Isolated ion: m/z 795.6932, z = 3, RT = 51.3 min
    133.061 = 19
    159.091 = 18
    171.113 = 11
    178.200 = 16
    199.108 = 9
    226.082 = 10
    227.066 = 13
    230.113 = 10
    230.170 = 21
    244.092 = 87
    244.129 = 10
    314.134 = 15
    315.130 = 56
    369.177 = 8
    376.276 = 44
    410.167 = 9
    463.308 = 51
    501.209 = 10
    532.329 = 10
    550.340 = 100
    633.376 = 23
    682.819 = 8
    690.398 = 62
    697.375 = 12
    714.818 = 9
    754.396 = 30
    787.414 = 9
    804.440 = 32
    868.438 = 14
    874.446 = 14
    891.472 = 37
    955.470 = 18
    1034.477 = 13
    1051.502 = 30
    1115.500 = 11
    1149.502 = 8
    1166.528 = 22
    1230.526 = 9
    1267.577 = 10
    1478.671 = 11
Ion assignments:
m/z 376.276: y1 +K(tmt)
m/z 463.308: y2 +S
m/z 550.340: y3 +S
m/z 697.375: y4 +M(ox)
m/z 754.396: y5 +G
m/z 868.438: y6 +N
m/z 955.470: y7 +S
m/z 1115.500: y8 +C(cam)
m/z 1230.526: y9 +D
m/z 714.818: y11 2+ +PT
m/z 244.092: b2 +DQ
m/z 315.130: b3 +A
m/z 501.209: b4 +W
m/z 532.329: y3-H2O
m/z 633.376: y4-CH4SO
m/z 690.398: y5-CH4SO
m/z 804.440: y6-CH4SO
m/z 891.472: y7-CH4SO
m/z 1051.502: y8-CH4SO
m/z 1166.528: y9-CH4SO
m/z 1267.577: y10-CH4SO
m/z 682.819: y11-CH4SO 2+
m/z 1478.671: y13-CH4SO
m/z 226.082: b2-H2O
m/z 227.066: b2-NH3
m/z 171.113: PT-CO internal
m/z 199.108: PT internal
m/z 244.129: SGV internal
m/z 314.134: PTD internal
m/z 159.091: W immonium
m/z 230.170: whole tag
Suggested sequence: DQAWSGVVGGPTDC(cam)SNGM(ox)SSK(tmt) (prob. 0.99)
Formula: C94[13C]4H154N27[15N]O37S2 | Share of listed intensity explained: 88% | Cleavages seen: 13 of 20 | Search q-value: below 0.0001 | Species: Mus musculus | Residues whose order the peaks leave open: D1-Q2, S5-G10, P11-T12

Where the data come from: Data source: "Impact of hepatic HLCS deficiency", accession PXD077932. Sample species: Mus musculus. Sample conditions: run type: fraction series; material: liver; genotype: Hlcs floxed; time: 24 h fasted; tmt mix: eGFP-injected control and iCre-injected Hlcs liver knockout; fraction: 24. Proteolysis: trypsin. The fragmentation method was HCD, and the measurements were made on Orbitrap Fusion Lumos.